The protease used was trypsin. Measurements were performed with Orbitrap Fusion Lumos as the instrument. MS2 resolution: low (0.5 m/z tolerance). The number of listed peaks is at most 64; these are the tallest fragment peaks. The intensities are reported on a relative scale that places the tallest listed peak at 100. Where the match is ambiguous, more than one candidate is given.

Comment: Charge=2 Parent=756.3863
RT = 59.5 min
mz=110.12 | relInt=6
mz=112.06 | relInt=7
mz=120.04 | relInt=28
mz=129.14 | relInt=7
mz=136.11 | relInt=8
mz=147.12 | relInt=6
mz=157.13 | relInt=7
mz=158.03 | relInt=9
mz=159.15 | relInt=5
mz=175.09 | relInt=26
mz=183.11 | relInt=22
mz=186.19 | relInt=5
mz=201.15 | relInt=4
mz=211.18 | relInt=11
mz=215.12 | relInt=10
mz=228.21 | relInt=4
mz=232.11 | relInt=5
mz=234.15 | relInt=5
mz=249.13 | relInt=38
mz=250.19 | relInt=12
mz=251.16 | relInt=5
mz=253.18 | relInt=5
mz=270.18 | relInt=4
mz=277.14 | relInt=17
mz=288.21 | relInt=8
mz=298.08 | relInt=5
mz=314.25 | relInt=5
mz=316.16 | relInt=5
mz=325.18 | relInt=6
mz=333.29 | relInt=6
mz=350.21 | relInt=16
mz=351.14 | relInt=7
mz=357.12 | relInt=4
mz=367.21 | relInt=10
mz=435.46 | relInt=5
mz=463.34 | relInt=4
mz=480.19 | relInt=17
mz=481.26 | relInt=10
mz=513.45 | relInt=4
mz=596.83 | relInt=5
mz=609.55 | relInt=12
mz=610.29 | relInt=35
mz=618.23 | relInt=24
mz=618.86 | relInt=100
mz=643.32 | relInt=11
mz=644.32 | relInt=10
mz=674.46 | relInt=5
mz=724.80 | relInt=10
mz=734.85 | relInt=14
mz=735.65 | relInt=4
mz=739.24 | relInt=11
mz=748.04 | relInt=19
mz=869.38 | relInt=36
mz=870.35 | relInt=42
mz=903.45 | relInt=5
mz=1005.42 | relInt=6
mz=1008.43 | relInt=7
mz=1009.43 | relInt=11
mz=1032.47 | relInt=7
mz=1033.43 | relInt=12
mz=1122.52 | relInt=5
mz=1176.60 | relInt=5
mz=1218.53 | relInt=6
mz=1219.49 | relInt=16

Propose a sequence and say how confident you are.
FEPIRPYEFTGR
How sure: high

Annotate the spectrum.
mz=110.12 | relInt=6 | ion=?
mz=112.06 | relInt=7 | ion=?
mz=120.04 | relInt=28 | ion=?
mz=129.14 | relInt=7 | ion=?
mz=136.11 | relInt=8 | ion=Y immonium
mz=147.12 | relInt=6 | ion=?
mz=157.13 | relInt=7 | ion=y1-18
mz=158.03 | relInt=9 | ion=y1-17
mz=159.15 | relInt=5 | ion=?
mz=175.09 | relInt=26 | ion=y1
mz=183.11 | relInt=22 | ion=?
mz=186.19 | relInt=5 | ion=?
mz=201.15 | relInt=4 | ion=?
mz=211.18 | relInt=11 | ion=?
mz=215.12 | relInt=10 | ion=y2-17
mz=228.21 | relInt=4 | ion=?
mz=232.11 | relInt=5 | ion=y2
mz=234.15 | relInt=5 | ion=?
mz=249.13 | relInt=38 | ion=a2
mz=250.19 | relInt=12 | ion=?
mz=251.16 | relInt=5 | ion=?
mz=253.18 | relInt=5 | ion=?
mz=270.18 | relInt=4 | ion=?
mz=277.14 | relInt=17 | ion=b2
mz=288.21 | relInt=8 | ion=?
mz=298.08 | relInt=5 | ion=?
mz=314.25 | relInt=5 | ion=?
mz=316.16 | relInt=5 | ion=y3-17
mz=325.18 | relInt=6 | ion=?
mz=333.29 | relInt=6 | ion=y3
mz=350.21 | relInt=16 | ion=?
mz=351.14 | relInt=7 | ion=?
mz=357.12 | relInt=4 | ion=b3-17
mz=367.21 | relInt=10 | ion=?
mz=435.46 | relInt=5 | ion=?
mz=463.34 | relInt=4 | ion=?
mz=480.19 | relInt=17 | ion=y4
mz=481.26 | relInt=10 | ion=?
mz=513.45 | relInt=4 | ion=y8^2
mz=596.83 | relInt=5 | ion=?
mz=609.55 | relInt=12 | ion=?
mz=610.29 | relInt=35 | ion=?
mz=618.23 | relInt=24 | ion=y10^2
mz=618.86 | relInt=100 | ion=?
mz=643.32 | relInt=11 | ion=b5
mz=644.32 | relInt=10 | ion=?
mz=674.46 | relInt=5 | ion=?
mz=724.80 | relInt=10 | ion=?
mz=734.85 | relInt=14 | ion=?
mz=735.65 | relInt=4 | ion=?
mz=739.24 | relInt=11 | ion=?
mz=748.04 | relInt=19 | ion=?
mz=869.38 | relInt=36 | ion=y7
mz=870.35 | relInt=42 | ion=?
mz=903.45 | relInt=5 | ion=b7
mz=1005.42 | relInt=6 | ion=?
mz=1008.43 | relInt=7 | ion=y8-17
mz=1009.43 | relInt=11 | ion=?
mz=1032.47 | relInt=7 | ion=b8
mz=1033.43 | relInt=12 | ion=?
mz=1122.52 | relInt=5 | ion=?
mz=1176.60 | relInt=5 | ion=?
mz=1218.53 | relInt=6 | ion=y10-17
mz=1219.49 | relInt=16 | ion=?

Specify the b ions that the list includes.
b2, b5, b7 and b8.

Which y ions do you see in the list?
y1, y2, y3, y4, y7, y8 and y10.